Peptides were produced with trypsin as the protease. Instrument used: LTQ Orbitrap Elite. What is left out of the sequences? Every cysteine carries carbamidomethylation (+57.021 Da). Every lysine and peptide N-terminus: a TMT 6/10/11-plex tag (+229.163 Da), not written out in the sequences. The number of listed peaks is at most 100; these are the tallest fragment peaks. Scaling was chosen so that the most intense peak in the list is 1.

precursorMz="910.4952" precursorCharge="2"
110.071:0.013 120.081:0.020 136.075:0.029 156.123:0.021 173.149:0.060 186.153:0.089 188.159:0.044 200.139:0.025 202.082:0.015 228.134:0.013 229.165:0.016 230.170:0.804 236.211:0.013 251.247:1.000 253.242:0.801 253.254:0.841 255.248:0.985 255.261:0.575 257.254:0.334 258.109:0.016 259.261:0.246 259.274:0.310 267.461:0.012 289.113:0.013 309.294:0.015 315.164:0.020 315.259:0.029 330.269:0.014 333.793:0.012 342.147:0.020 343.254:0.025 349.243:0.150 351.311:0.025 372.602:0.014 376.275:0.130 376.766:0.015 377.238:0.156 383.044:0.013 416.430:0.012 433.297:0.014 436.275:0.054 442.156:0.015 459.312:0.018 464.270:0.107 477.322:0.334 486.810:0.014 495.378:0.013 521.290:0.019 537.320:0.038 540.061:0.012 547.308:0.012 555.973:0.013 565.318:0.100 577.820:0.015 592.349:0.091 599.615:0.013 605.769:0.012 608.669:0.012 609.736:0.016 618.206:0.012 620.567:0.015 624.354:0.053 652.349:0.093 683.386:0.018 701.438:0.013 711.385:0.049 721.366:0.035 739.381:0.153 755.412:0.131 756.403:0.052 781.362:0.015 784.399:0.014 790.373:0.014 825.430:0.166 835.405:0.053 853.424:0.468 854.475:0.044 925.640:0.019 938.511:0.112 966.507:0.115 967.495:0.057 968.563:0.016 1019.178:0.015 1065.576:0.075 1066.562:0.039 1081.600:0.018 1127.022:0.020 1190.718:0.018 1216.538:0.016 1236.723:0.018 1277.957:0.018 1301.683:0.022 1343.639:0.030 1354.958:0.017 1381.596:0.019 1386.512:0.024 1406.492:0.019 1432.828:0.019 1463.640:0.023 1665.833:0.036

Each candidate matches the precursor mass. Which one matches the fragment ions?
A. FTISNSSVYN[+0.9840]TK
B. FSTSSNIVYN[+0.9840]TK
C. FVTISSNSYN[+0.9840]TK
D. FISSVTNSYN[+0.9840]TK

FSTSSNIVYN[+0.9840]TK, labeled B. Number of matched b and y ions: 8 for A, 14 for B, 6 for C and 6 for D.

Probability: 99%
Labelled peaks: 376.275: y1 | 477.322: y2 | 592.349: y3 | 755.412: y4 | 854.475: y5 | 1081.600: y7 | 377.238: b1 | 464.270: b2 | 565.318: b3 | 652.349: b4 | 739.381: b5 | 853.424: b6 | 966.507: b7 | 1065.576: b8 | 459.312: y2-H2O | 547.308: b3-H2O | 721.366: b5-H2O | 349.243: a1 | 436.275: a2 | 537.320: a3 | 624.354: a4 | 711.385: a5 | 825.430: a6 | 938.511: a7 | 289.113: int SSN | 315.164: int SNI | 120.081: imm F | 136.075: imm Y | 230.170: whole tag